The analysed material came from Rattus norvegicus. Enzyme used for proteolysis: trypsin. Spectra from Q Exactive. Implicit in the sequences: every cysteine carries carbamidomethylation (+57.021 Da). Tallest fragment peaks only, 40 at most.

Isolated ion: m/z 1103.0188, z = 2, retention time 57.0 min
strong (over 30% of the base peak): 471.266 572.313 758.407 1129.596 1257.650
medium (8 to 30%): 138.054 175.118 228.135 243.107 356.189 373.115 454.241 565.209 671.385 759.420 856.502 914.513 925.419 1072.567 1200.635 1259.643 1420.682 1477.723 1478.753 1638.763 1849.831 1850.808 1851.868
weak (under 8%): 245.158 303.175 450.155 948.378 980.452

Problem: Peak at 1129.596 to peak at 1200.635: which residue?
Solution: The two peaks differ by 71.039; this matches alanine (A), residue mass 71.037.

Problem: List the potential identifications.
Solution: LNQPDCGYGAGGTGVSVTPAQR (99%)

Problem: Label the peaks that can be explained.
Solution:
y4: 471.27
y14: 1257.65
y5: 572.31
y12: 1129.60
y7: 758.41
y19: 1849.83
b2: 228.14
y1: 175.12
b3: 356.19
y9: 914.51
y16: 1477.72
y11: 1072.57
y13: 1200.64
y4-17: 454.24
int(PDC): 373.12
int(NQ): 243.11
y6: 671.39
y19^2: 925.42
y2: 303.18
y20-18^2: 980.45
b8: 948.38

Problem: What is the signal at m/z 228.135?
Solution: Peak at m/z 228.135, assigned b2: the first 2 residues (LN), charge 1+.

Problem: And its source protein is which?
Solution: NLR family member X1 (Nlrx1, Q5FVQ8), residues 324 to 345.